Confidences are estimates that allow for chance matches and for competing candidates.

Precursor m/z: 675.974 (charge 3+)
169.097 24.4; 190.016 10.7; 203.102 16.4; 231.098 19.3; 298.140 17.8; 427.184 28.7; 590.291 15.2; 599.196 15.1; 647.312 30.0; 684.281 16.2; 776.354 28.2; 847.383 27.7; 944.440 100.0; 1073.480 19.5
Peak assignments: 590.291 y5 | 647.312 y6 +G | 776.354 y7 +E | 847.383 y8 +A | 944.440 y9 +P | 1073.480 y10 +E | 231.098 b2 +TE | 203.102 a2 | 169.097 PA internal | 298.140 EPA internal | 427.184 PAEE internal | 684.281 PAEEQE internal
Peptide call: TEPAPAEEQEPAEGTDQAR - 90%
PTMs: none
Chemical formula: C82H128N24O36
Bond coverage: 7 of 18
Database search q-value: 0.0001
Protein: A-kinase anchor protein 12 (Akap12, Q9WTQ5)
Taxon: Mus musculus

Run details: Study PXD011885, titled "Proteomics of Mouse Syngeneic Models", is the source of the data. Sample organism: Mus musculus. The sample: strain: F9; tumor type: teratocarcinoma; extract: membrane-enriched fraction. Proteins were digested with trypsin. Mass spectrometer Q Exactive, fragmentation HCD.